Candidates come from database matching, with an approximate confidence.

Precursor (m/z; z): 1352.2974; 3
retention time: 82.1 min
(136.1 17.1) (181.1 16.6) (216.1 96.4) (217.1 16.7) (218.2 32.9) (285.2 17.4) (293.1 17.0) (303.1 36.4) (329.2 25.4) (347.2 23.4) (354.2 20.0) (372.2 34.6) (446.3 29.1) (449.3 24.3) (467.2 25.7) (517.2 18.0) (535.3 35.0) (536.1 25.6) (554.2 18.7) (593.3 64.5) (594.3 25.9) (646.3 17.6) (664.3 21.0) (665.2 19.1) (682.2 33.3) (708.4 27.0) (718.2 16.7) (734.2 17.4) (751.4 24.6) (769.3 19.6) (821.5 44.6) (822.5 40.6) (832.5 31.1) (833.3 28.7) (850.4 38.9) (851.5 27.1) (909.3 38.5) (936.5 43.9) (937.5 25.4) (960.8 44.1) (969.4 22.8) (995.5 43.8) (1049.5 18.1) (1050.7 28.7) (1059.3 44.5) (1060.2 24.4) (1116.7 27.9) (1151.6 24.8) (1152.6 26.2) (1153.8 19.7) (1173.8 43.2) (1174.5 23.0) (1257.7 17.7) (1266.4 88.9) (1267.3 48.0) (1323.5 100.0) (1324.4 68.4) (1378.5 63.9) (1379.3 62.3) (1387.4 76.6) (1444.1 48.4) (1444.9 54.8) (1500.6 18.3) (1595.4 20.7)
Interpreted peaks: 218.2 -> y2 +AK | 347.2 -> y3 +E | 446.3 -> y4 +V | 593.3 -> y5 +F | 708.4 -> y6 +D | 821.5 -> y7 +L | 936.5 -> y8 +D | 1049.5 -> y9 +L | 1059.3 -> y18(2+) | 1116.7 -> y19(2+) +D | 1173.8 -> y20(2+) +N | 1266.4 -> y22(2+) +GQ | 1387.4 -> y24(2+) +QN | 1444.1 -> y25(2+) +I | 1500.6 -> y26(2+) +I | 216.1 -> b2 +SQ | 303.1 -> b3 +S | 682.2 -> b6 +SYE | 769.3 -> b7 +S | 969.4 -> b9 +VT | 329.2 -> y3-18 | 285.2 -> b3-18 | 372.2 -> b4-18 | 535.3 -> b5-18 | 664.3 -> b6-18 | 751.4 -> b7-18 | 1151.6 -> b11-18 | 1323.5 -> y23(2+) or y35(3+) | 136.1 -> immonium Y | 594.3 -> y5 iso1 | 937.5 -> y8 iso1
Ranked matches:
1. SQSSYESVTSIIQNGQNDQGDRQPEEQLDLDFVEAK (prob. 99%)
Modified residues: none
Molecular formula: C169H264N48O68
Calculated mass: 4053.8676 Da
Mass error: +0.7 ppm
Cleavages seen: 20 of 35
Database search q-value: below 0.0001
Source protein: Signal-induced proliferation-associated 1-like protein 2 (Sipa1l2, Q80TE4)
Measured neutral mass: 4053.870 Da
Order not shown by the fragments: S1-Q2, S4-E6, V8-T9, Q13-N14, G15-Q16, Q19-Q27, A35-K36

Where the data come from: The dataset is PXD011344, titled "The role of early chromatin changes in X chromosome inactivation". Sample origin: Mus musculus. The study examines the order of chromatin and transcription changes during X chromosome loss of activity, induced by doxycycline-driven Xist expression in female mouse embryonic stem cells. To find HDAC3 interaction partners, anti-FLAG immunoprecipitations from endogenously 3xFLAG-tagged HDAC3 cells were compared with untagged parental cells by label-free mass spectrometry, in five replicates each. Recorded for this sample: strain: TX1072 female embryonic stem cell line or derived clone; material: embryonic stem cell nuclear extract; extract: anti-FLAG immunoprecipitation, on-bead digest. Cleavage enzyme: trypsin. Mass spectrometer Orbitrap Fusion, fragmentation HCD. The fragment scans are low resolution (about ±0.5 m/z).